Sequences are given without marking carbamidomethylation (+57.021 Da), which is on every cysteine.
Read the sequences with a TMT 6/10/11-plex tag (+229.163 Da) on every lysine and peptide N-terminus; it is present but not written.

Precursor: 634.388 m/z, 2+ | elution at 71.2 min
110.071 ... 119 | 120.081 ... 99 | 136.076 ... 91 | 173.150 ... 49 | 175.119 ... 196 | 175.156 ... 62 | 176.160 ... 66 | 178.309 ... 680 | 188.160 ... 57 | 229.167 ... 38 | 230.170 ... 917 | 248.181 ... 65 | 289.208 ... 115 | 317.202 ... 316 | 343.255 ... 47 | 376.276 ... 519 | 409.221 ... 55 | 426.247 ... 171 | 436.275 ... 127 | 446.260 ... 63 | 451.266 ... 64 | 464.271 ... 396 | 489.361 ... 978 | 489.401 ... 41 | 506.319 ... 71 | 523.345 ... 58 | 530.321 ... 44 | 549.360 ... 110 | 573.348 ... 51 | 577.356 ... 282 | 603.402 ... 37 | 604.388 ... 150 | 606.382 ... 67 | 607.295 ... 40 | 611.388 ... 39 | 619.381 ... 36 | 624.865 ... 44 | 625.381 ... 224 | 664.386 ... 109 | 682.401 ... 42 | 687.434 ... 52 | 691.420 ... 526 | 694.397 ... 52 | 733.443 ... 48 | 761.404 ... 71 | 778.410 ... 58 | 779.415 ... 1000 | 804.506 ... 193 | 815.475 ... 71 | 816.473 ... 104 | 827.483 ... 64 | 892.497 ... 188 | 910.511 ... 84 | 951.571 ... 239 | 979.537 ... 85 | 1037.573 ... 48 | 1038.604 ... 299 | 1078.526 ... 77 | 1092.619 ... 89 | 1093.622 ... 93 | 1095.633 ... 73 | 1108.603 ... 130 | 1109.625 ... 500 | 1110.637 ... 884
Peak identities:
y1+ +K	376.276
y2+ +I	489.361
y3+ +D	604.388
y4+ +S	691.420
y5+ +I	804.506
y6+ +F	951.571
b1+ +S	317.202
b2+ +F	464.271
b3+ +I	577.356
b4+ +S	664.386
b5+ +D	779.415
b6+ +I	892.497
b2-H2O+	446.260
b5-H2O+	761.404
a1+	289.208
a2+	436.275
a3+	549.360
p-H2O++	625.381
F immonium	120.081
whole tag	230.170
Top candidate: SFISDIK
Probability: 0.99
Modifications: only the fixed ones | Formula: C53[13C]8H100N10[15N]2O16 | Intensity explained: 56% | Cleavages seen: 6 of 6 | Precursor neutral mass: 1266.761 Da | Stretches of unproven order: none

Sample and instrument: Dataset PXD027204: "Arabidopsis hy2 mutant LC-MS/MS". Source organism: Arabidopsis thaliana. Recorded for this sample: strain: Col-4; material: seedlings; genotype: wild type; medium: half-strength Murashige and Skoog, 1% sucrose, agar; fraction: 5. Cleaved with trypsin. These are HCD spectra acquired on Orbitrap Fusion Lumos.